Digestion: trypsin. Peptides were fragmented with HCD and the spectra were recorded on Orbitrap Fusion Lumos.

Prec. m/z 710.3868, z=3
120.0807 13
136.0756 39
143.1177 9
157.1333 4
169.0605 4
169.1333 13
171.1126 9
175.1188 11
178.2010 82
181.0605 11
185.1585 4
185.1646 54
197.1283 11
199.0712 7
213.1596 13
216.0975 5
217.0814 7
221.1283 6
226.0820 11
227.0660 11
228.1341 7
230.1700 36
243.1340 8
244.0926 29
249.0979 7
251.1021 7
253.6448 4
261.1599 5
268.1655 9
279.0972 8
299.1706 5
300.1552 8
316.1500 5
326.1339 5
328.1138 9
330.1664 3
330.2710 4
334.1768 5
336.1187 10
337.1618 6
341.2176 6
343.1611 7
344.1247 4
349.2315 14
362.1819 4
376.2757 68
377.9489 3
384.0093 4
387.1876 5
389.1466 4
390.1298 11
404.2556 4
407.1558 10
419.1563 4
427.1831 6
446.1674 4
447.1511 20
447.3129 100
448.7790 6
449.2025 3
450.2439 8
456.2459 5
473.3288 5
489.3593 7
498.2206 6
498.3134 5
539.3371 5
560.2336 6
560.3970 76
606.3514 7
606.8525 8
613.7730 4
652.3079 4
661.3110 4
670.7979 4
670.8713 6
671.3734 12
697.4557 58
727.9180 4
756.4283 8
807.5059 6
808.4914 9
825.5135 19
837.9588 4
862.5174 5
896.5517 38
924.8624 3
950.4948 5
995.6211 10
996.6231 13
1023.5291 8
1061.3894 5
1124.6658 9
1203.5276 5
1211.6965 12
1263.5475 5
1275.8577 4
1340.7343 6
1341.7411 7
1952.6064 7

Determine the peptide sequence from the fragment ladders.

Precursor m/z 710.3868, charge 3+, neutral mass 2128.139 Da.

Reading from the C-terminal end, the y series starts at water plus a proton (19.018):
y1 376.2757: +357.2579 = K(+229.16)
y2 447.3129: +71.0372 = A
y3 560.3970: +113.0841 = L/I
y4 697.4557: +137.0587 = H
y5 825.5135: +128.0578 = Q
y6 896.5517: +71.0382 = A
y7 995.6211: +99.0694 = V
y8 1124.6658: +129.0447 = E
y9 1211.6965: +87.0307 = S
y10 1340.7343: +129.0378 = E
Remainder from the last y ion to MH+: 788.41 = residues not identified by this step

Start at 1.007 (a proton) and follow the b series from the N-terminus:
b2 213.1596: +212.1523 = a gap that could be L/I + V
b3 341.2176: +128.0580 = Q
b4 456.2459: +115.0283 = D

From b 456.2459, y 1340.7343 and the neutral mass: 333.17 = residues not identified by this step

So far the sequence reads [212.1523 Da]QD[333.17 Da]ESEVAQHLAK(+229.16), with masses in place of the unread parts. Leu and Ile weigh the same, so both are written L.

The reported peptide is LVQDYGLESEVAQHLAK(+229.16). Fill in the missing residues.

212.1523 Da is LV, whose residues add up to 212.152.
333.17 Da is YGL, whose residues add up to 333.169.
Peptide mass: 2128.137 Da (calculated).

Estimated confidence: 99%
Peak assignments:
376.2757  y1
447.3129  y2
560.3970  y3
697.4557  y4
349.2315  y4²⁺
825.5135  y5
896.5517  y6
448.7790  y6²⁺
995.6211  y7
498.3134  y7²⁺
1124.6658  y8
1211.6965  y9
606.3514  y9²⁺
1340.7343  y10
670.8713  y10²⁺
213.1596  b2
341.2176  b3
456.2459  b4
808.4914  y5-NH3
950.4948  y15-NH3²⁺
185.1646  a2
143.1177  internal GL-CO
171.1126  internal GL
199.0712  internal ES-H2O
216.0975  internal QD-CO
217.0814  internal ES
228.1341  internal VQ
243.1340  internal LE
244.0926  internal QD
251.1021  internal DY-CO
279.0972  internal DY
299.1706  internal VAQ
300.1552  internal GLE
316.1500  internal SEV
330.1664  internal LES
334.1768  internal YGL
336.1187  internal DYG
337.1618  internal AQH
343.1611  internal VQD
387.1876  internal GLES
407.1558  internal QDY
449.2025  internal DYGL
450.2439  internal AQHL
136.0756  imm. Y
230.1700  tag ion
606.8525  y9²⁺ 13C
1341.7411  y10 13C